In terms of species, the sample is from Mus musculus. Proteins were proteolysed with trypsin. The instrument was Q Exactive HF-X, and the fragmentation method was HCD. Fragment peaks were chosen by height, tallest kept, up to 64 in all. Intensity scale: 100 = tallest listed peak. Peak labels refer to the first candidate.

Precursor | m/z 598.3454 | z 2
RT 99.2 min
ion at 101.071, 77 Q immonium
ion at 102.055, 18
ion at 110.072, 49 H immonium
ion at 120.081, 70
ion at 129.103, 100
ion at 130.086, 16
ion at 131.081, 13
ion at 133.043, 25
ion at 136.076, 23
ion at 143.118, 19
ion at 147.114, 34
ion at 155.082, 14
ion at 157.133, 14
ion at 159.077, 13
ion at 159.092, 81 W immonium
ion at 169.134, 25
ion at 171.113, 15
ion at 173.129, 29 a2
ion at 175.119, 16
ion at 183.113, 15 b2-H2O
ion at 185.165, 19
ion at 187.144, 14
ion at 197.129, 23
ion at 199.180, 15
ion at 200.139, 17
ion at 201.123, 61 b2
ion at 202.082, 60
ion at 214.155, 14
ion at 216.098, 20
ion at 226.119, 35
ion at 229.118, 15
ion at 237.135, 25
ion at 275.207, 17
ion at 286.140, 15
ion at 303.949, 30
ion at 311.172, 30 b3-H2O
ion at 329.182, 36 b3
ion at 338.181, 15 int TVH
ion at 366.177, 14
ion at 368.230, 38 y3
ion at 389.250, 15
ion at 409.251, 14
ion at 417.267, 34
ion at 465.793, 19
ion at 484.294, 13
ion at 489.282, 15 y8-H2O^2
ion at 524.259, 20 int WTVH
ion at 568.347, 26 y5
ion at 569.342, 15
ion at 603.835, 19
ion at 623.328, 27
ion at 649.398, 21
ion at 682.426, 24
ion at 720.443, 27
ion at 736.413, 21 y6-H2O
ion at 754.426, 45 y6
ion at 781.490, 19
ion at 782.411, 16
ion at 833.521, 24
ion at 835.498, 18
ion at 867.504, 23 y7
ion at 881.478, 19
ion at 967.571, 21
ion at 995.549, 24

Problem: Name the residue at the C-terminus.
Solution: Leucine or isoleucine, written L/I.

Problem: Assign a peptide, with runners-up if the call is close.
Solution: LSQIWTVHVL (0.99)

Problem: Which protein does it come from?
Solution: Crystallin beta-gamma domain containing 2 (Crybg2, A0A2I3BQG2), residues 1816 to 1825.

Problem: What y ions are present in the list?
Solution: y3, y5, y6 and y7.

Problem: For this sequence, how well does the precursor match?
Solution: The calculated m/z equals 598.3453; accordingly, the error equals +0.1 ppm.

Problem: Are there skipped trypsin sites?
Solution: There are none.